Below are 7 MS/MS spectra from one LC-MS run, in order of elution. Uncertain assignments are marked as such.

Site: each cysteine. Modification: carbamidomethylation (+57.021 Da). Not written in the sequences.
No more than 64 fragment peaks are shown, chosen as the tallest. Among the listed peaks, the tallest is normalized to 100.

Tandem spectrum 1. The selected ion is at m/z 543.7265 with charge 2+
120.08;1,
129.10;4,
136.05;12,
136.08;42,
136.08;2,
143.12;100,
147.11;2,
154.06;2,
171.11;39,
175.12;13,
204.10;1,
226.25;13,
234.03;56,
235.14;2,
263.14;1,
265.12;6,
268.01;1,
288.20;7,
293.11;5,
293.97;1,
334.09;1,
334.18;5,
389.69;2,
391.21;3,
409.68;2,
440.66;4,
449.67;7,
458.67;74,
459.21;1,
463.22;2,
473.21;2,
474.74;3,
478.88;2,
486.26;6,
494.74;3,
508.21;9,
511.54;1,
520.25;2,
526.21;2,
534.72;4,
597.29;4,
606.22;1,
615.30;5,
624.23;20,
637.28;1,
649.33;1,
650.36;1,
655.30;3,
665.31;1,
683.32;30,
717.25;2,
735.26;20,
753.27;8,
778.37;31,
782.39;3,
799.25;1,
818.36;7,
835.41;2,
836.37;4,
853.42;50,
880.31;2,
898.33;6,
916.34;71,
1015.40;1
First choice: none found
Observed mass: 1085.438 Da

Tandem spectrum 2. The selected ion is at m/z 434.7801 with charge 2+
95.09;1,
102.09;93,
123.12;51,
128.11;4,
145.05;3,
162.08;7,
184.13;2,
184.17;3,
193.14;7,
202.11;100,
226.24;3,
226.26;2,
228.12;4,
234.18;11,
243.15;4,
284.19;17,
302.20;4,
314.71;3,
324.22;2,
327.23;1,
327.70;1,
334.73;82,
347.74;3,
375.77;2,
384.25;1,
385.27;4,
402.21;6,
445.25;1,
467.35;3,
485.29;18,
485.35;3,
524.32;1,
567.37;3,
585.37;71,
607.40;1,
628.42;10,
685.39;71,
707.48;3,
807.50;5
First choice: none found
Observed mass: 867.546 Da

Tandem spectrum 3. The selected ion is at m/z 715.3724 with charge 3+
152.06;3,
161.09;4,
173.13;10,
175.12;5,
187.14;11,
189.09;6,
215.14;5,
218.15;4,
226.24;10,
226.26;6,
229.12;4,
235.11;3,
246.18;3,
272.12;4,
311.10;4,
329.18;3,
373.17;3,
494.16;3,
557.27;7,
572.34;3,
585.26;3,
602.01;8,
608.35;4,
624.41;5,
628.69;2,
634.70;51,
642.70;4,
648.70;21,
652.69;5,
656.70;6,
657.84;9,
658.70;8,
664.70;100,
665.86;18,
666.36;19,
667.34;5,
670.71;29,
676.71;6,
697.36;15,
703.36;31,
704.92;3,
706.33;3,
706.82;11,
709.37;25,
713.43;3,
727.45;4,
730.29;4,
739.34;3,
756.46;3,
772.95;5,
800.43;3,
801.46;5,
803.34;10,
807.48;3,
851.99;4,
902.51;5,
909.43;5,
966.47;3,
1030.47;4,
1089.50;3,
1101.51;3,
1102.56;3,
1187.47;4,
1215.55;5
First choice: not identified
Observed mass: 2143.095 Da

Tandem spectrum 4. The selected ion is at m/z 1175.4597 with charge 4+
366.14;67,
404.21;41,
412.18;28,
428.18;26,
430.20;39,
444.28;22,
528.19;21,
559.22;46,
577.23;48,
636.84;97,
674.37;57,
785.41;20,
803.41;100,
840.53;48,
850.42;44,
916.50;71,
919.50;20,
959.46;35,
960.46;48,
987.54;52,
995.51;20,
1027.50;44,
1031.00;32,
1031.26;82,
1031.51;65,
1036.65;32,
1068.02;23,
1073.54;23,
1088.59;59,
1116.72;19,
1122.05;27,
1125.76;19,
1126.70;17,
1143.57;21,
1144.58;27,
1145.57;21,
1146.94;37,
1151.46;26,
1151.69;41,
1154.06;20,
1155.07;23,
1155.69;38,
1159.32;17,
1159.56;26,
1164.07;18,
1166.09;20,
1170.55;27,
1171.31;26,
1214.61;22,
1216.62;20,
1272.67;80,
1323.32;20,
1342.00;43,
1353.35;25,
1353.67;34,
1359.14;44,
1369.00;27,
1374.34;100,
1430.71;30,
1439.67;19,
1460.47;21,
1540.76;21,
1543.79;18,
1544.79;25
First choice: no reliable match
Observed mass: 4697.810 Da

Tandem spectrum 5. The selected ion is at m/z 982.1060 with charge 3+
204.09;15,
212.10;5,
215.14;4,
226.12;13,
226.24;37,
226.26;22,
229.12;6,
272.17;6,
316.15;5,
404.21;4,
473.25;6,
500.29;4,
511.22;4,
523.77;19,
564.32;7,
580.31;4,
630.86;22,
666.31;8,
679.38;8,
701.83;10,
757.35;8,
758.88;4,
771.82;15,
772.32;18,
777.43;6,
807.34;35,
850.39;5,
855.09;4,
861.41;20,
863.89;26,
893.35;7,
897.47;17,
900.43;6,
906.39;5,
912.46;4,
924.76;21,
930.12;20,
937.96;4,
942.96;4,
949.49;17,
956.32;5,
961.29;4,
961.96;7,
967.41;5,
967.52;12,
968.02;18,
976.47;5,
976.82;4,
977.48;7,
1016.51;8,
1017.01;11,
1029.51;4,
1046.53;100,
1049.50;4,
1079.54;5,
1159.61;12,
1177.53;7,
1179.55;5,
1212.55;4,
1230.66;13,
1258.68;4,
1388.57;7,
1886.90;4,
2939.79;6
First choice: WAYWVS[Phospho]PMAYTYDALTVNEM[Oxidation]LAPR, long shot / WAYWVSPMAY[Phospho]TYDALTVNEM[Oxidation]LAPR, long shot / WAY[Phospho]WVSPMAYTYDALTVNEM[Oxidation]LAPR, long shot / WAYWVSPMAYTY[Phospho]DALTVNEM[Oxidation]LAPR, long shot
Observed mass: 2943.296 Da
Peak annotations under the best match:
mz,ion
272.17,y2
473.25,y8 2+
523.77,y9 2+
580.31,y10 2+
1029.51,y9-NH3
1046.53,y9
1159.61,y10
1230.66,y11

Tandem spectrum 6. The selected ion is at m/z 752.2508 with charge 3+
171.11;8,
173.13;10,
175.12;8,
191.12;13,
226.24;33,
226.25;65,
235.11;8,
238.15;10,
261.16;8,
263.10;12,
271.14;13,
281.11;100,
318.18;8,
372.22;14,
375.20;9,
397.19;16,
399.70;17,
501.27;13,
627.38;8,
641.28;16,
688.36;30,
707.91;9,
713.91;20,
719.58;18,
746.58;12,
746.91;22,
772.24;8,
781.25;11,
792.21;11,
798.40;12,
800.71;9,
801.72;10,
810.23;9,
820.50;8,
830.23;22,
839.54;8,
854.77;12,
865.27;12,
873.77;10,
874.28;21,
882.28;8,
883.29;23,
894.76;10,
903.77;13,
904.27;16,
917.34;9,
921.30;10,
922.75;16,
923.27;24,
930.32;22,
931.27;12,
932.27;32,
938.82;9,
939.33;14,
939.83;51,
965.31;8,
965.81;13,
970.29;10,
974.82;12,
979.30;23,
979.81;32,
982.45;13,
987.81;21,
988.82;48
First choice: not identified
Observed mass: 2253.731 Da

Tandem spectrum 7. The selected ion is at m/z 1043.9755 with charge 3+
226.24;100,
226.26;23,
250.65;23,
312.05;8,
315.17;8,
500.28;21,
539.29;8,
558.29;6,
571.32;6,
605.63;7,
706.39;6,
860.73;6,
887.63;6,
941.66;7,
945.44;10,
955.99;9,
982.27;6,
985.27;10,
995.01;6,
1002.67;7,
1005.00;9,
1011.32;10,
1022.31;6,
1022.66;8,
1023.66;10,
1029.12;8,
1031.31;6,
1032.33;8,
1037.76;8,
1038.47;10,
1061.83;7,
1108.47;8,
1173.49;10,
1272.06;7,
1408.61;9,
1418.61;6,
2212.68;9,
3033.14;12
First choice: no confident match
Observed mass: 3128.905 Da

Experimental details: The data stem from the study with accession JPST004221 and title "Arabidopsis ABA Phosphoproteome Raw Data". Sample organism: Arabidopsis thaliana. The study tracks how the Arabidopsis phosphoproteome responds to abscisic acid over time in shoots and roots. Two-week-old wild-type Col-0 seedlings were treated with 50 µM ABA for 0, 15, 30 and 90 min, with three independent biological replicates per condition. Experimental condition: strain: Col-0; genotype: wild type; material: shoot; treatment: abscisic acid (ABA); dose: 50 µM; time: 90 min; extract: phosphopeptide enrichment (HAMMOC). Digestion was done with trypsin. Fragmentation by HCD; spectra measured on Q Exactive.